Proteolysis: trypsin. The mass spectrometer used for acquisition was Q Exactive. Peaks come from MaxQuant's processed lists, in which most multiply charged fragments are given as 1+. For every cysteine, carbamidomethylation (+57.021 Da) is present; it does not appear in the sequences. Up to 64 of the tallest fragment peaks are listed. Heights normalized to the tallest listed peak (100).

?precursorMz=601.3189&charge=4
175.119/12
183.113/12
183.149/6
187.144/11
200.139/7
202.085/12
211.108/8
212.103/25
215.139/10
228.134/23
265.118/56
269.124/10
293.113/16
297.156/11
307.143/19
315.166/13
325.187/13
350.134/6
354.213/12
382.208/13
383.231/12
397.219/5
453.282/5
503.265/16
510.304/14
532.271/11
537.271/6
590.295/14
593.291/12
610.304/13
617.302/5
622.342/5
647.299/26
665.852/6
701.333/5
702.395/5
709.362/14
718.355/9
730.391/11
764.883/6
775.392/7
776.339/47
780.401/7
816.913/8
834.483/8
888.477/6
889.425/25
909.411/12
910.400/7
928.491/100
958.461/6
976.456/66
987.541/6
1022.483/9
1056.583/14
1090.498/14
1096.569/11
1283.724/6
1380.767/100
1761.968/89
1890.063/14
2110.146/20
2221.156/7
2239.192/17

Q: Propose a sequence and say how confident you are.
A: YEGYKPGGGIPNIKPIQSPVCK
Confidence: 99%
Also possible: n/a

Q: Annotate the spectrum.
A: 200.14 (NI-CO internal) | 212.10 (PN internal) | 228.13 (NI internal) | 265.12 (a2+) | 269.12 (PGGG internal) | 293.11 (b2+) | 307.14 (y2+) | 325.19 (IPN internal) | 350.13 (b3+) | 382.21 (GIPN internal) | 453.28 (PNIK internal) | 503.27 (y4+) | 590.30 (y5+) | 617.30 (b12++) | 701.33 (y6-NH3+) | 718.36 (y6+) | 909.41 (b9+) | 928.49 (y8+) | 1056.58 (y9+) | 1283.72 (y11+) | 1380.77 (y12+) | 1761.97 (y17+) | 1890.06 (y18+) | 2110.15 (y20+) | 2239.19 (y21+)

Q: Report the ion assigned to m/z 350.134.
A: Identity of m/z 350.134: b3+ - the first 3 residues (YEG), charge 1+.

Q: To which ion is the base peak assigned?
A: You are looking at y8+ at m/z 928.491, which corresponds to the last 8 residues (PIQSPVCK), charge 1+.

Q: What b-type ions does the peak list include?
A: b2, b3, b9 and b12.

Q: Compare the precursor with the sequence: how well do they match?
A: From the calculated m/z, 601.3189, an error of 0.0 ppm follows.